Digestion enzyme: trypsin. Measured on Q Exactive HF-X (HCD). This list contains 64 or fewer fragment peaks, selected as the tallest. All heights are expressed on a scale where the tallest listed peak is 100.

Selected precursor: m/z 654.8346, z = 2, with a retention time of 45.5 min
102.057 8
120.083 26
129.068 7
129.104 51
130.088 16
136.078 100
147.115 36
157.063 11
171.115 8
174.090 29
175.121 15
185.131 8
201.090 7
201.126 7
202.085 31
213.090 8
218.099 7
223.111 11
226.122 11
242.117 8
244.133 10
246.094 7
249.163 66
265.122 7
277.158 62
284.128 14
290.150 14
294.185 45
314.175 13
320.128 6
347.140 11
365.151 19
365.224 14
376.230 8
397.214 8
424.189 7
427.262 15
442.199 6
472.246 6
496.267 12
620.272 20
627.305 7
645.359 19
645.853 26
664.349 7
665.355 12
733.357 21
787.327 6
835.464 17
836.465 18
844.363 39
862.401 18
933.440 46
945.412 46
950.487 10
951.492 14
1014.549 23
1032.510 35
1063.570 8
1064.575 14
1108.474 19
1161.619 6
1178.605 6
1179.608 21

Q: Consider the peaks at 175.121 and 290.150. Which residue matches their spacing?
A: Between the peaks lies a gap of 115.029, matching aspartate (D), for which the residue mass is 115.027.

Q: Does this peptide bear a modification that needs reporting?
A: None.

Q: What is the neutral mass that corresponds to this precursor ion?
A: 1307.655 Da, from (m/z − 1.00728) × 2.

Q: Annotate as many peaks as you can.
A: 102.057 [Imm-E], 136.078 [Imm-Y], 175.121 [y1], 249.163 [a2], 277.158 [b2], 290.150 [y2], 314.175 [internal AEL], 376.230 [b3], 620.272 [y5], 733.357 [y6], 862.401 [y7], 933.440 [y8], 1032.510 [y9]

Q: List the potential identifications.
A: YLVAELTNDDR
Conf.: secure, 99%
Further peaks fit a co-eluting peptide: NSYTGC(+57.02)MMAFK (2+), giving 147.115 [y1], 202.085 [b2], 294.185 [y2], 365.151 [b3], 365.224 [y3], 496.267 [y4], 627.305 [y5], 844.363 [y7], 945.412 [y8], 1108.474 [y9]